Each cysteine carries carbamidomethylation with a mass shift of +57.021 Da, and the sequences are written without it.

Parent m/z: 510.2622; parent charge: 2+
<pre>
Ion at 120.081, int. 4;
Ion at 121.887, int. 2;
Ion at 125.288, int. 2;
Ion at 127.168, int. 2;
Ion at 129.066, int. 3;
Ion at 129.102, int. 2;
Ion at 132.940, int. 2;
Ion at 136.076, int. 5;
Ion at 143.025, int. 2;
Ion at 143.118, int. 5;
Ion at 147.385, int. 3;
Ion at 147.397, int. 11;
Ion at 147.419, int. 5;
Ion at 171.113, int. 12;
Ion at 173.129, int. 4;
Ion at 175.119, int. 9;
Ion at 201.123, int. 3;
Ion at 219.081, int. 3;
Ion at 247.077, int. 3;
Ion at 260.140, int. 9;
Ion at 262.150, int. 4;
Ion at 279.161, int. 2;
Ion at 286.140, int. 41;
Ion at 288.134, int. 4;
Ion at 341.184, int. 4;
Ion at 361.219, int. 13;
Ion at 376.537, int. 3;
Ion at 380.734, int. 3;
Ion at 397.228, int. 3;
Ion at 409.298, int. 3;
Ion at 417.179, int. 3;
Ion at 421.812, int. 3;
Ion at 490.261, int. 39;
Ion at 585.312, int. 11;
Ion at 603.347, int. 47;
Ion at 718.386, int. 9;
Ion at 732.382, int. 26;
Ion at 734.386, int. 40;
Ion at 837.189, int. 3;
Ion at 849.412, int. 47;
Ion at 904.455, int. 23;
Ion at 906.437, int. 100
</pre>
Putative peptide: LGDMLEVSR (confident, 99%)
Mods: none
Elemental formula: C42H74N12O15S
Calculated monoisotopic mass: 1018.5117 Da
Protein's organism: Trichoplusia ni
Peak identities:
ion	m/z
a2	143.118
b2	171.113
y1	175.119
internal DM-CO	219.081
internal DM	247.077
y2	262.150
b3	286.140
y3	361.219
b4	417.179
y4	490.261
y5	603.347
y6	734.386
y7	849.412
y8	906.437

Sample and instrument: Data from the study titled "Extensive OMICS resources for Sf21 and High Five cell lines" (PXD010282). Organisms in this study: Spodoptera frugiperda and Trichoplusia ni. Sample conditions: strain: High Five; material: cells; extract: tryptic peptides, high pH reversed-phase prefractionated; method: MaxQuant Andromeda peak list, HCD FTMS. Enzyme used for proteolysis: trypsin. Note that fragments of known charge are reported as if singly charged.